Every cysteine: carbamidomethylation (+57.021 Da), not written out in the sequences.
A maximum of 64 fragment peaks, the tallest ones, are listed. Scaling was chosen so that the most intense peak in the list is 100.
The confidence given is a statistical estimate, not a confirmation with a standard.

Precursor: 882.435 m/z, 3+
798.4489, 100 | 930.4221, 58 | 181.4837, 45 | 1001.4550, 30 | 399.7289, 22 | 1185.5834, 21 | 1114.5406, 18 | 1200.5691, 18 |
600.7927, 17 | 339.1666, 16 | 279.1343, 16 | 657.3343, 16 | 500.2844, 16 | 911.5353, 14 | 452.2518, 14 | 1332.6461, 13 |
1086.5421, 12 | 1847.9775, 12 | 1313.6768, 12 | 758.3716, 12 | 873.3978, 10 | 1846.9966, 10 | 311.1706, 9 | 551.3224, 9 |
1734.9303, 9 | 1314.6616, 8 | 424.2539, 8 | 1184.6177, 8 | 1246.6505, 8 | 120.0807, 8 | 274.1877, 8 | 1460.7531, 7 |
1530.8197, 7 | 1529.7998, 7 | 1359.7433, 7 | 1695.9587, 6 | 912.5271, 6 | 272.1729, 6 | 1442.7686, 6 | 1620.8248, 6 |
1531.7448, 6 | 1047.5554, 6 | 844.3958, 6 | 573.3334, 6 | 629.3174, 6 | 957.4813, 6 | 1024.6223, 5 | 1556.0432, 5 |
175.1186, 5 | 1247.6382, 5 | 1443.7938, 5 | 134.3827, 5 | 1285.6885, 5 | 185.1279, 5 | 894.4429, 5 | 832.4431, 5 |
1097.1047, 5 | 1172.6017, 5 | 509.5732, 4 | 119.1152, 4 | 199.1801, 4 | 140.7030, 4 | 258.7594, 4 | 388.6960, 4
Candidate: MLHIDSFIENLFALAGDEEPEVR (firm)
Modified residues: none
Matched intensity: 41%
Protein match: Transportin-1 (TNPO1, Q92973)
Residues: 218-240
Species: Homo sapiens
Specificity: one end was not made by the enzyme
Order not fixed by the main ion series: M1-F7, P20-E21
Peak annotations: y1 (175.1186) | y2 (274.1877) | y4 (500.2844) | y5 (629.3174) | y6 (758.3716) | y7 (873.3978) | y8 (930.4221) | y9 (1001.4550) | y10 (1114.5406) | y11 (1185.5834) | y12 (1332.6461) | b7 (844.3958) | b8 (957.4813) | b9 (1086.5421) | b10 (1200.5691) | b10^2 (600.7927) | b11 (1313.6768) | b11^2 (657.3343) | b12 (1460.7531) | b13 (1531.7448) | internal-AL (185.1279) | imm. F (120.0807)

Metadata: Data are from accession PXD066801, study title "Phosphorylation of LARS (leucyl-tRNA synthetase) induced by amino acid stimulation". The biological material was derived from Homo sapiens. Sample details: strain: HEK293T; material: cells; genotype: overexpression of FLAG-tagged LARS; extract: anti-FLAG affinity purification, in-gel digest of LARS band. Digest: trypsin. Recorded on Orbitrap Eclipse.